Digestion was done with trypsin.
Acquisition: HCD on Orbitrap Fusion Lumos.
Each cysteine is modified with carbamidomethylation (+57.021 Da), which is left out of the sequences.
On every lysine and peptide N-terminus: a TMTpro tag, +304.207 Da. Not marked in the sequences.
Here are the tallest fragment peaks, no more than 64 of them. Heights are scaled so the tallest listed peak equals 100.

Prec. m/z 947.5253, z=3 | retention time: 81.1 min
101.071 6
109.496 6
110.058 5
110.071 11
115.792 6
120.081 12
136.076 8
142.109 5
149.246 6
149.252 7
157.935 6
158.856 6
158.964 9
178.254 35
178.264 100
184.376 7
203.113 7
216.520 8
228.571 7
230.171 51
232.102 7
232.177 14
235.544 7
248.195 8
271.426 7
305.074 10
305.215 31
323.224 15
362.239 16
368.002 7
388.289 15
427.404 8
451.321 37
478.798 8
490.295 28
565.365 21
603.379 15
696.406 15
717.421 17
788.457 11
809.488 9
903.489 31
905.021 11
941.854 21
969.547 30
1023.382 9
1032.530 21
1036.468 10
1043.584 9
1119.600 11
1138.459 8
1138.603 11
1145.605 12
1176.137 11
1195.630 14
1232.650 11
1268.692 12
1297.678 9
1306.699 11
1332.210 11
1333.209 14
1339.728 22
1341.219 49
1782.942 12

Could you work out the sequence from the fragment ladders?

A precursor at m/z 947.5253 with charge 3+ means a neutral mass of 2839.554 Da.

The y ions, taken from the C-terminus, build up from water plus a proton (19.018):
y1 451.321: +432.303 = K(+304.21)
y2 565.365: +114.044 = N
y3 696.406: +131.041 = M
y4 809.488: +113.082 = L/I
y6 1043.584: +234.096 = possibly A + Y, or F + S, or H + P (order not shown)
y(n) 1339.728: +296.144 = a gap, left open
Subtract the last y ion from the whole peptide (MH+): 1500.83 = a gap, left open

b-ion series, N-terminus onward, starting at 1.007 (a proton):
b1 362.239: +361.232 = G with the terminal +304.21
b2 490.295: +128.056 = Q
b3 603.379: +113.084 = L/I
b4 717.421: +114.042 = N
b5 788.457: +71.036 = A
b6 903.489: +115.032 = D
b7 1032.530: +129.041 = E
b8 1145.605: +113.075 = L/I
b9 1232.650: +87.045 = S

The complement of y 1339.728 lies 269.19 from b 1232.650: possibly L/I + R (order not shown)

Sequence with mass gaps: GQLNADELS<gap 269.19><gap 296.144><gap 234.096>LMNK. Leu and Ile weigh the same, so both are written L.

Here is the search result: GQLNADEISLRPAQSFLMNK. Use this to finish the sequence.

LR accounts for the 269.19 gap (calc. 269.185).
PAQ accounts for the 296.144 gap (calc. 296.148).
SF accounts for the 234.096 gap (calc. 234.100).
Total: 2839.551 Da calculated, 2839.554 Da from the precursor.

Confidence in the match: confident, 99%
Assigned peaks:
y1 451.32
y2 565.37
y3 696.41
y4 809.49
y6 1043.58
y9 1339.73
y13 2+ 905.02
y14 2+ 969.55
y17 2+ 1119.60
y18 2+ 1176.14
b1 362.24
b2 490.30
b3 603.38
b4 717.42
b5 788.46
b6 903.49
b7 1032.53
b8 1145.61
b9 1232.65
b18 2+ 1138.60
b19 2+ 1195.63
p-NH3 3+ 941.85
imm(Q) 101.07
imm(F) 120.08
intact tag 305.22